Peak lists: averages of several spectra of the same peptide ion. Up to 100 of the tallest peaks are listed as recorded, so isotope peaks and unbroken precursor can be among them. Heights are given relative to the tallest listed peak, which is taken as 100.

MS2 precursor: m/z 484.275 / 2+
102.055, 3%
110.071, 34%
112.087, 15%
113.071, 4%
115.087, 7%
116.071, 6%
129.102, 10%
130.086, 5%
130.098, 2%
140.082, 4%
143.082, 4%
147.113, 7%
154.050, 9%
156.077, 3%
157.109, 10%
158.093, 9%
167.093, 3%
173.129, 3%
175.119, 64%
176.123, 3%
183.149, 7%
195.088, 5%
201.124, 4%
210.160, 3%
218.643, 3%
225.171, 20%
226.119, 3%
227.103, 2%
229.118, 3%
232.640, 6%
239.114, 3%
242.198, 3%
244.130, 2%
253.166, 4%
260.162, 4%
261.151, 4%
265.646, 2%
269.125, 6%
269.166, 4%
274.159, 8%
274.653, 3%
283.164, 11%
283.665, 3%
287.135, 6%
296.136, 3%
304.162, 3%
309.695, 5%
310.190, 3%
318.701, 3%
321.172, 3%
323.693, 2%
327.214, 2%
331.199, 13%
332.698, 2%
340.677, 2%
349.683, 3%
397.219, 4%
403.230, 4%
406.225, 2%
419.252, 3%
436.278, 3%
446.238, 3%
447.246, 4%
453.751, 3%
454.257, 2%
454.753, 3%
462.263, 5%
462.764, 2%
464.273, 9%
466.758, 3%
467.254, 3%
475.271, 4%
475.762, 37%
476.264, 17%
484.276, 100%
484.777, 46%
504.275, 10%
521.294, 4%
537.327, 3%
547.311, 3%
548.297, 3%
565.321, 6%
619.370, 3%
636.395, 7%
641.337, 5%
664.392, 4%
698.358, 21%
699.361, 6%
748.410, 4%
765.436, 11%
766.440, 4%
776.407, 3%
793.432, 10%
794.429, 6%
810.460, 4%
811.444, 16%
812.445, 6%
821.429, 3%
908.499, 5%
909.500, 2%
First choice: RIGHTVER (near certain)
Mods: none
Chemical formula: C40H70N16O12
Bonds covered: 7 of 7
Fragment assignments: 484.28 [precursor(2+)], 175.12 [y(1)], 484.78 [precursor(2+) iso1], 475.76 [precursor-NH3(2+)], 110.07 [imm(H)], 698.36 [y(6)], 476.26 [precursor-NH3(2+) iso1], 811.44 [y(7)], 112.09 [imm(R-NH3)], 765.44 [a(7)], 283.16 [b(5)(2+)], 504.28 [y(4)], 793.43 [b(7)], 157.11 [y(1)-H2O], 464.27 [b(4)], 158.09 [y(1)-NH3], 274.16 [b(5)-H2O(2+)], 636.40 [a(6)], 232.64 [b(4)(2+)], 699.36 [y(6) iso1], 287.14 [y(2)-NH3], 794.43 [b(7) iso1], 812.45 [y(7) iso1], 565.32 [b(5)], 195.09 [internal GH], 641.34 [y(5)], 766.44 [a(7) iso1], 664.39 [b(6)], 447.25 [b(4)-NH3], 201.12 [internal TV], 403.23 [y(3)], 397.22 [b(7)(2+)], 253.17 [b(2)-NH3], 475.27 [precursor-H2O(2+)], 776.41 [b(7)-NH3], 296.14 [internal GHT], 321.17 [y(5)(2+)], 274.65 [b(5)-NH3(2+)], 304.16 [y(2)], 349.68 [y(6)(2+)], 173.13 [internal TV-CO], 436.28 [a(4)], 547.31 [b(5)-H2O], 310.19 [b(3)-NH3], 548.30 [b(5)-NH3], 283.67 [b(5)(2+) iso1], 176.12 [y(1) iso1], 537.33 [a(5)], 229.12 [internal VE], 102.06 [imm(E)], 242.20 [a(2)], 167.09 [internal GH-CO], 239.11 [internal HT], 327.21 [b(3)], 406.23 [y(7)(2+)], 340.68 [y(6)-H2O(2+)], 323.69 [b(6)-H2O(2+)], 332.70 [b(6)(2+)], 244.13 [y(4)-NH3(2+)]

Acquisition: Sample organism: Escherichia coli. Fragmentation method: HCD.